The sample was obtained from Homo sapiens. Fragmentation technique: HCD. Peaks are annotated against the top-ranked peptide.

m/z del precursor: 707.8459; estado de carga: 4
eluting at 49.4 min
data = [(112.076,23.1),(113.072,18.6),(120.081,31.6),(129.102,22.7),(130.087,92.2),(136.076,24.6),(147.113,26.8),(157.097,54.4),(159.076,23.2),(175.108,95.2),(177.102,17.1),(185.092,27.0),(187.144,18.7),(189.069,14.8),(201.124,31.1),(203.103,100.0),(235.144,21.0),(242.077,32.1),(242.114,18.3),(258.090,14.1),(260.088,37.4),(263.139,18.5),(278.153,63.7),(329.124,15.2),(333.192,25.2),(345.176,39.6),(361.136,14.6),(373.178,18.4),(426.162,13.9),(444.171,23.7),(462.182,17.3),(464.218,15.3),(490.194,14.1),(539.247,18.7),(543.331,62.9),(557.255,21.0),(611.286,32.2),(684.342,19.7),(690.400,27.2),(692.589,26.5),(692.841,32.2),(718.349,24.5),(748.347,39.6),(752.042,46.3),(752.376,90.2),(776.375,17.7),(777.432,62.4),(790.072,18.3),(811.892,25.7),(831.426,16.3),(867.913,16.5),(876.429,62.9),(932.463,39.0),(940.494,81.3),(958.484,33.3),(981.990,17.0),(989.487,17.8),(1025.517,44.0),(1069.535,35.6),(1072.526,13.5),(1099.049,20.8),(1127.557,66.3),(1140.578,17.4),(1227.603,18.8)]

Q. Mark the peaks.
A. {"y1": 147.113, "y2": 278.153, "y4": 464.218, "y5": 611.286, "y6": 748.347, "y8": 958.484, "y9": 1072.526, "y13++": 776.375, "y14++": 811.892, "y16++": 932.463, "y17++": 981.990, "y18++": 1025.517, "y19++": 1099.049, "y20++": 1127.557, "y20+++": 752.042, "b2": 203.103, "b5": 462.182, "y1-H2O": 129.102, "y1-NH3": 130.087, "b2-H2O": 185.092, "b3-H2O": 242.114, "b5-H2O": 444.171, "b6-H2O": 557.255, "a2": 175.108, "int. TG": 159.076, "int. GSD-H2O": 242.077, "int. GSD": 260.088, "int. TGSD": 361.136, "imm(F)": 120.081, "y20+++ 13C": 752.376}

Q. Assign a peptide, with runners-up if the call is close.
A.
1. TTGSDIGFSVIQAHDVQNPLHFGEMK | 0.99

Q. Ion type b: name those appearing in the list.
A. b2 and b5.

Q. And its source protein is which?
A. Nuclear pore membrane glycoprotein 210 (NUP210, Q8TEM1), residues 504 to 529.